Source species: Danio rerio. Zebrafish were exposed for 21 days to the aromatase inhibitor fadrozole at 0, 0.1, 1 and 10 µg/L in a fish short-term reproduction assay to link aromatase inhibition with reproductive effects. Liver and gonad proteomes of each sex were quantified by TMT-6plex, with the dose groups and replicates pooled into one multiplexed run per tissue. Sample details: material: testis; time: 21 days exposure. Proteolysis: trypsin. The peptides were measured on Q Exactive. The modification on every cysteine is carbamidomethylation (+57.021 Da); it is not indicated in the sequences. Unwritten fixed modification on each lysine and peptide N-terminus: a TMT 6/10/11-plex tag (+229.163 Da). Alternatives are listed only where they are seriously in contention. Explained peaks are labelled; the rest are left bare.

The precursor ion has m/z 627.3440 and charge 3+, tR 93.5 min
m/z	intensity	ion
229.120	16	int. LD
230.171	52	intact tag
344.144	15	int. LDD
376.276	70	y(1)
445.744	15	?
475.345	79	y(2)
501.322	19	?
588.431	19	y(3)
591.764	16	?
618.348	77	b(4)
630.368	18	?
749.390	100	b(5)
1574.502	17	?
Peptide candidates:
- MVSAMLDDAELVK (prob. 90%)
Modifications: only the fixed ones
Elemental formula: C76[13C]8H144N16[15N]2O25S2
Calculated monoisotopic mass: 1879.0201 Da
Share of listed intensity explained: 83%
Protein: UDP glucuronosyltransferase 5 family, polypeptide G1 isoform X1 (ugt5g1, A0AC58G026)
Protein positions: 129-141